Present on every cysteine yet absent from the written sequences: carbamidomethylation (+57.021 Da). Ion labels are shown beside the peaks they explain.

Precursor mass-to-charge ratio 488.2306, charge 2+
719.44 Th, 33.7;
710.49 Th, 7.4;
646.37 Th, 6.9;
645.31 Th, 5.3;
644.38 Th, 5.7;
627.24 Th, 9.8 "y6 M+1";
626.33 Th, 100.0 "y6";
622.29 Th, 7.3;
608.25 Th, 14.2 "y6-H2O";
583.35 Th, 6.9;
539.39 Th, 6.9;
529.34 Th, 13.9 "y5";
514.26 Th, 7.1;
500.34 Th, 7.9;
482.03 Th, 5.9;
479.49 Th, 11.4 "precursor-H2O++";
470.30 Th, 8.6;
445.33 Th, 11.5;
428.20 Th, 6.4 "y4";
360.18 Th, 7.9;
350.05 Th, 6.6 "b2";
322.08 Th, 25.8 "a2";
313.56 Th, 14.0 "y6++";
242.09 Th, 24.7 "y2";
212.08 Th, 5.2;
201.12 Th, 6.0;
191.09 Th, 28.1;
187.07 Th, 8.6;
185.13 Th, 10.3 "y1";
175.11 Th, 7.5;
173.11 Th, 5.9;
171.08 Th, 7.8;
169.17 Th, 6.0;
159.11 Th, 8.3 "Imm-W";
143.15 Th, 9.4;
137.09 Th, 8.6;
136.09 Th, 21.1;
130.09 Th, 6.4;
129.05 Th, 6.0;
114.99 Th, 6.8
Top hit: YWPTADGR[+10.0083]
Est. probability: 0.99
Modifications: a heavy SILAC label on R8
Molecular formula: C38[13C]6H60N8[15N]4O13
Calculated monoisotopic mass: 974.4485 Da
Mass error: -1.9 ppm
Bonds covered: 5 of 7
From protein: Spermine synthase (SMS, P52788)
Residues: 123-130
Precursor neutral mass: 974.447 Da

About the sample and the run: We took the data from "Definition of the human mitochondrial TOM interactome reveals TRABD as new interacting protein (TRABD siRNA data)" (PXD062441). The sample derives from Homo sapiens. Recorded for this sample: strain: HEK293 Flp-In T-REx; material: whole cell lysate; medium: SILAC DMEM high glucose with 10% dialyzed FBS; time: 72 h after siRNA transfection; silac mix: TRABD siRNA versus non-targeting siRNA. Digestion was done with trypsin. Spectra were recorded on Orbitrap Ascend using HCD fragmentation. Expect fragment mass errors of up to 0.5 m/z.